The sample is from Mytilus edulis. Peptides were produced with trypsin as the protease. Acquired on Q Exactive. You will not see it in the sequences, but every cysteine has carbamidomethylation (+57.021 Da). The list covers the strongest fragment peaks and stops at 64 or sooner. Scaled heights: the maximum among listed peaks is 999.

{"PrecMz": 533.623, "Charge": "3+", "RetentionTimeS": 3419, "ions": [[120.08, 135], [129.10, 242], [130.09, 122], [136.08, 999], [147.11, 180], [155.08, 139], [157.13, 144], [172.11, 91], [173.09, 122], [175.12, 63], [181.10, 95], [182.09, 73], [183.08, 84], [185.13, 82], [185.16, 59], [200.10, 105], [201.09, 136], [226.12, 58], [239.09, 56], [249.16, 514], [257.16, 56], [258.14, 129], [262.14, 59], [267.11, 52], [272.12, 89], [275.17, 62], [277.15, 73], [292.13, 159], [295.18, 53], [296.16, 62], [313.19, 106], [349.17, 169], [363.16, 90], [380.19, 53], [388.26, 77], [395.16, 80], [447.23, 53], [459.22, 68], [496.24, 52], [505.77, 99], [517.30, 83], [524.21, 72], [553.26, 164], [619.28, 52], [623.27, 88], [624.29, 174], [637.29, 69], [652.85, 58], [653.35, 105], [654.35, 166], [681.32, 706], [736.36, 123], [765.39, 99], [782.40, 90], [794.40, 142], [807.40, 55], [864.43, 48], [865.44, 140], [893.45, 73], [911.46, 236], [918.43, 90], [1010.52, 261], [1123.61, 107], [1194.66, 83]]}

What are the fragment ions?
* 147.11 = y1
* 275.17 = y2
* 388.26 = y3
* 517.30 = y4
* 654.35 = y5
* 911.46 = y7
* 1010.52 = y8
* 505.77 = y8^2
* 1123.61 = y9
* 277.15 = b2
* 129.10 = y1-H2O
* 130.09 = y1-NH3
* 257.16 = y2-H2O
* 258.14 = y2-NH3
* 765.39 = y6-NH3
* 893.45 = y7-H2O
* 447.23 = y7-H2O^2
* 652.85 = y11-H2O^2
* 653.35 = y11-NH3^2
* 459.22 = b4-NH3
* 249.16 = a2
* 157.13 = internal-AI-CO
* 172.11 = internal-QA-CO
* 185.13 = internal-AI
* 200.10 = internal-QA
* 267.11 = internal-HE
* 292.13 = internal-YQ
* 313.19 = internal-QAI
* 363.16 = internal-YQA
* 380.19 = internal-HEI
* 395.16 = internal-EQH
* 524.21 = internal-EQHE
* 136.08 = immonium Y

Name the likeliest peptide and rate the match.
LYQAIVEQHEIQK (confidence 0.99)

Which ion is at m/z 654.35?
The peak at m/z 654.35 is assigned to y5, which represents the last 5 residues (HEIQK), charge 1+.